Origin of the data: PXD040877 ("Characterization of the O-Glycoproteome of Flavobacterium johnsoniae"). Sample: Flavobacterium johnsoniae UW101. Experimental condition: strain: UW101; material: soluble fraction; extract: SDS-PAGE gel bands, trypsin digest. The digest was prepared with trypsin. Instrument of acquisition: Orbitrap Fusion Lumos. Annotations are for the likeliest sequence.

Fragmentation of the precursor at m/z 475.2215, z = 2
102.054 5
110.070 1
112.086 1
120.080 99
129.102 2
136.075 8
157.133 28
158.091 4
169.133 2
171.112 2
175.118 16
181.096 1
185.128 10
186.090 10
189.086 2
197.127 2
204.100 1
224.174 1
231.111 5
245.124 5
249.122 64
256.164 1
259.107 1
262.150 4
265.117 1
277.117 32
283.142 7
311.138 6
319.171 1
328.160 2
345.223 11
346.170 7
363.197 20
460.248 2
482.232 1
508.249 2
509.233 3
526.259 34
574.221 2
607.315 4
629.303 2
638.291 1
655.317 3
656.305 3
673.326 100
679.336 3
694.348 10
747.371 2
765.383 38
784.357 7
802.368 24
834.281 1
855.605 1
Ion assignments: {"immonium E": 102.054, "immonium R-NH3": 112.086, "immonium F": 120.080, "immonium Y": 136.075, "y1-NH3": 158.091, "y1": 175.118, "int(TS)": 189.086, "y2-NH3": 245.124, "a2": 249.122, "b2-H2O": 259.107, "y2": 262.150, "int(YT)": 265.117, "b2": 277.117, "int(FY-CO)": 283.142, "int(FY)": 311.138, "y5-H2O^2": 328.160, "y3-NH3": 346.170, "y3": 363.197, "y4-H2O": 508.249, "y4-NH3": 509.233, "y4": 526.259, "y5-H2O": 655.317, "y5-NH3": 656.305, "y5": 673.326, "y6-H2O": 784.357, "y6": 802.368}
Call: FEFYTSR [secure]
PTMs: none
Calculated mass: 948.4341 Da
Precursor mass error: -6.0 ppm
Bond coverage: 6 of 6
Source protein: Orn/DAP/Arg decarboxylase 2 (Fjoh_2811, A5FG36)
Residues: 188-194
Organism: Flavobacterium johnsoniae